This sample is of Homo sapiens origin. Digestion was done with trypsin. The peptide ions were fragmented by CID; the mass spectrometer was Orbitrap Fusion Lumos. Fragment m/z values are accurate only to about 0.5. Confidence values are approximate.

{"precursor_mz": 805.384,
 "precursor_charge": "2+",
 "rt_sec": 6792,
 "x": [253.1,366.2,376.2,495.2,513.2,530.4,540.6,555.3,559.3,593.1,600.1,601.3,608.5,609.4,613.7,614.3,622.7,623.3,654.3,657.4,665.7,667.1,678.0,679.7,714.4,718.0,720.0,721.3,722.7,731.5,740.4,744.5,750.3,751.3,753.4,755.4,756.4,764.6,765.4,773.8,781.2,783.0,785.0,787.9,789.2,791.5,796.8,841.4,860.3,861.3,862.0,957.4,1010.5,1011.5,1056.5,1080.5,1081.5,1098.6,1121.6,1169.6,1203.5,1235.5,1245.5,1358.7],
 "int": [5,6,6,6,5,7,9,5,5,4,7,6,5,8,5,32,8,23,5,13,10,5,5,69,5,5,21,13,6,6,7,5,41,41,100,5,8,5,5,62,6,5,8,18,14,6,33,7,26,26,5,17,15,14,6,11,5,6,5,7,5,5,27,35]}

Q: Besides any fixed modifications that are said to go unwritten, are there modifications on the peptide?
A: Yes. Modification list: a TMT 6/10/11-plex tag on the N-terminus and oxidation on M10.

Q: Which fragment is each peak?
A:
253.1  y(2) +M[Oxidation]S
366.2  y(3) +L
513.2  y(4) +F
860.3  y(7) +PYS
1080.5  y(9) +GY
609.4  y(10)²⁺ +H
530.4  b(2) +[TMT6plex]-YH
750.3  b(4) +GY
1010.5  b(6) +PY
679.7  b(9)²⁺ +SFL
495.2  y(4)-H2O
559.3  a(3)
796.8  p-H2O²⁺
1081.5  y(9) iso1

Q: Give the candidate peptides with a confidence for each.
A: [TMT6plex]-YHGYPYSFLM[Oxidation]S [firm]

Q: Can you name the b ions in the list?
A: b2, b4, b6 and b9.

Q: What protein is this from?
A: Dolichyl-diphosphooligosaccharide--protein glycosyltransferase subunit MAGT1 (MAGT1, Q9H0U3), residues 325 to 335.

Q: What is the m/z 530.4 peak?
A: The ion observed at m/z 530.4 is b(2). It represents the first 2 residues (YH), charge 1+.